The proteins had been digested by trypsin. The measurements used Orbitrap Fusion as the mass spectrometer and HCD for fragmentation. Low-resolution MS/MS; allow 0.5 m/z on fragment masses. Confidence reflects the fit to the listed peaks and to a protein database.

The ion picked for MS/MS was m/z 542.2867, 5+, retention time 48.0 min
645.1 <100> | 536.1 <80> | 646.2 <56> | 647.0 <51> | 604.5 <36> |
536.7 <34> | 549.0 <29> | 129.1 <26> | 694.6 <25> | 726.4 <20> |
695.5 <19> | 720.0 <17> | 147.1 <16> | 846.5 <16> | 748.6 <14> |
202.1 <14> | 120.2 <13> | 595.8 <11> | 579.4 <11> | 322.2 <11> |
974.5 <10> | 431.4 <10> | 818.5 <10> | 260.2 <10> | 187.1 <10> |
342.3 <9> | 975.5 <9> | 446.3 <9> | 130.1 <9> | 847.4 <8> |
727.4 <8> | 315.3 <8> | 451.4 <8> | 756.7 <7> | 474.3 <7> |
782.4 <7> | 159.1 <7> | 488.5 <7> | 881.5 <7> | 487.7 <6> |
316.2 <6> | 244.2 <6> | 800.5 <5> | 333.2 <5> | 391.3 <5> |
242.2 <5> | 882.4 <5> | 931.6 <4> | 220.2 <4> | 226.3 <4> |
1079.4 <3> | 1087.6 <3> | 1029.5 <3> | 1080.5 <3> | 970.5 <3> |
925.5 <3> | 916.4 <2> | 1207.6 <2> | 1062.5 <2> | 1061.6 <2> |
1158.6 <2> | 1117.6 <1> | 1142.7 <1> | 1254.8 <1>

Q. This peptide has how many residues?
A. It has 23 residues.

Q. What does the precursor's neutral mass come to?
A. Taking the proton mass 1.00728 off the m/z and then multiplying by 5 gives 2706.397 Da.

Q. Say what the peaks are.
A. y1 +K at 147.1, y2 +L at 260.2, y4 +TL at 474.3, y7 +EEN at 846.5, y8 +K at 974.5, y8^2 at 487.7, y9 +L at 1087.6, y11^2 +SN at 645.1, y12^2 +V at 694.6, b2 +AD at 187.1, b3 +K at 315.3, b9 at 1079.4, b10 +Q at 1207.6, b10^2 at 604.5, b16^2 at 931.6, y1-H2O at 129.1, y2-H2O at 242.2, b9-NH3 at 1062.5, a2 at 159.1, y7 13C at 847.4

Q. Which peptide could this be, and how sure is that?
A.
1. ADKYKQETDQLVSNLKEENTLLK, 99%

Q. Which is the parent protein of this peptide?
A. Unconventional myosin-Va (Myo5a, Q99104), residues 1013 to 1035.

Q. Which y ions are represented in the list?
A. y1, y2, y4, y7, y8, y9, y11 and y12.

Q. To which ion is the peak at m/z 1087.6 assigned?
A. m/z 1087.6 is identified as y9, representing the last 9 residues (LKEENTLLK), charge 1+.

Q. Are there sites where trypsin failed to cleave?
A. Uncut after K3, K5 and K16; total 3.